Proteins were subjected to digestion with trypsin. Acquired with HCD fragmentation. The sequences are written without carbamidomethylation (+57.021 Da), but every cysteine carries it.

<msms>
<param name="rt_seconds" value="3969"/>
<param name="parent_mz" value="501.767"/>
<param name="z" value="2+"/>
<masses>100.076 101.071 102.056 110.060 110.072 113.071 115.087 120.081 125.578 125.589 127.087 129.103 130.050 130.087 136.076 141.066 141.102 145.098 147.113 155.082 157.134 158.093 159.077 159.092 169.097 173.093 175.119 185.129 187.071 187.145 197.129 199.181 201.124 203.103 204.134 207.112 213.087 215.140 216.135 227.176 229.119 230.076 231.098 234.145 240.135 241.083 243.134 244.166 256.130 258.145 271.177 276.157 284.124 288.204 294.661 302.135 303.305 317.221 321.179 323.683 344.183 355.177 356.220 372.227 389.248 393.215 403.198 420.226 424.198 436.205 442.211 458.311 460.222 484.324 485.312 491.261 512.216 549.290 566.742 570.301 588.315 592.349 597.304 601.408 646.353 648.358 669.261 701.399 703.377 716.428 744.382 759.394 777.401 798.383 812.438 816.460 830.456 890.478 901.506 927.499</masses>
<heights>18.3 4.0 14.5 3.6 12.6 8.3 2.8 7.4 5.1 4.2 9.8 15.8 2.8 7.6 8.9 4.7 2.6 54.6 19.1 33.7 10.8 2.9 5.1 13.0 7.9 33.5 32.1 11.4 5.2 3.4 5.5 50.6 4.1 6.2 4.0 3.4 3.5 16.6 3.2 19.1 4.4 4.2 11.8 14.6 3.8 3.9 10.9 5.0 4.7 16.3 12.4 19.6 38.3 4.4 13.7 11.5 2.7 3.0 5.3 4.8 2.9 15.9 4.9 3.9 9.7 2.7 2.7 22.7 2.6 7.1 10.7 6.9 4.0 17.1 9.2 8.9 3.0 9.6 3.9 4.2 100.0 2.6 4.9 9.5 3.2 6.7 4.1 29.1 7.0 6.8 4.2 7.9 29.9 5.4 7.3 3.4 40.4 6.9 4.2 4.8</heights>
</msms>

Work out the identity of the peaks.
* 102.056 = immonium E
* 129.103 = y1-18
* 130.087 = y1-17
* 141.102 = PA-28 internal
* 145.098 = a2
* 147.113 = y1
* 155.082 = b2-18
* 159.092 = immonium W
* 169.097 = PA internal
* 173.093 = b2
* 203.103 = TE-28 internal
* 213.087 = TE-18 internal
* 215.140 = EL-28 internal
* 216.135 = y2-18
* 231.098 = TE internal
* 234.145 = y2
* 243.134 = EL internal
* 284.124 = b3-18
* 294.661 = y5^2+
* 302.135 = b3
* 344.183 = TEL internal
* 355.177 = PAW internal
* 403.198 = y3-17
* 420.226 = y3
* 442.211 = PAWS internal
* 491.261 = y4
* 570.301 = y5-18
* 588.315 = y5
* 701.399 = y6
* 812.438 = y7-18

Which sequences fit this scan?
  ATELPAWSK [99%]

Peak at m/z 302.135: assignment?
You are looking at b3 at m/z 302.135, which corresponds to the first 3 residues (ATE), charge 1+.

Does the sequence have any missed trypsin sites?
Missed cleavages: none.